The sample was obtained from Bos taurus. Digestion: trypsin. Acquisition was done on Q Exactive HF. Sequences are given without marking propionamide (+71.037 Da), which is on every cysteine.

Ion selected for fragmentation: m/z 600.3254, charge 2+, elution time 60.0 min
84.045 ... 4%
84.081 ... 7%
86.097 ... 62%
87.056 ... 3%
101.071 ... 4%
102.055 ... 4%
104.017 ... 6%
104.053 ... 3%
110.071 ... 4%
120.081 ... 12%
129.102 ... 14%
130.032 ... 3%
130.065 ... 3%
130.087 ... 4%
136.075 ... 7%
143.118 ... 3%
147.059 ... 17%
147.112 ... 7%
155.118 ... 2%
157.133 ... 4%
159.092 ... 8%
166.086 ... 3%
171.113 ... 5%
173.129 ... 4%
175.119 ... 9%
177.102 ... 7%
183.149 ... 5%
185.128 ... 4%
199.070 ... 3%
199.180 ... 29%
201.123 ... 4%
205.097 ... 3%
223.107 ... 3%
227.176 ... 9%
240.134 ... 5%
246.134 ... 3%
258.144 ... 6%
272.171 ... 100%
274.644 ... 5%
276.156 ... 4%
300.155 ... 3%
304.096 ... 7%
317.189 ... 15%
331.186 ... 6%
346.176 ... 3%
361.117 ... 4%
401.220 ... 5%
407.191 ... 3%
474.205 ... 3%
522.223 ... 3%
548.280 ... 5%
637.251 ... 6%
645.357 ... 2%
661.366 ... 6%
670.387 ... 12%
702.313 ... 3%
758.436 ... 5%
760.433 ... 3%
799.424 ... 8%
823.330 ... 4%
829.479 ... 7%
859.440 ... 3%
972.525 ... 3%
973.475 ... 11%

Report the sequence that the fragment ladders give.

The precursor ion at m/z 600.3254 carries charge 2+, so its neutral mass is 1198.636 Da.

y-ion series, C-terminus onward, starting at 19.018 (water plus a proton):
y1 175.119: +156.101 = R
y2 272.171: +97.052 = P
y? 670.387: +398.216 = an open gap
y? 799.424: +129.037 = E
y? 973.475: +174.051 = C(+71.04)
The gap from the last y ion to the whole peptide (MH+) is 226.17, which corresponds to possibly L/I + L/I

Series: b; read from: N-terminus; start: a proton (1.007):
b2 227.176: +226.169 = possibly L/I + L/I
b3 401.220: +174.044 = C(+71.04)

Combined: {226.169}CE{398.216}PR. These steps give only the mass of each gap.

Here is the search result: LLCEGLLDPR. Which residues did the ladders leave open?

226.169 Da is LL, whose residues add up to 226.168.
398.216 Da is GLLD, whose residues add up to 398.217.
Total: 1198.638 Da calculated, 1198.636 Da from the precursor.

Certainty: 98%
Labelled peaks:
m/z 272.17: y2
m/z 86.10: imm L/I
m/z 199.18: a2
m/z 670.39: y6
m/z 973.48: y8
m/z 227.18: b2
m/z 175.12: y1
m/z 799.42: y7
m/z 304.10: int CE
m/z 171.11: int GL
m/z 401.22: b3
m/z 361.12: int CEG
m/z 102.06: imm E
m/z 84.05: imm E-H2O
m/z 143.12: int GL-CO
m/z 300.16: int EGL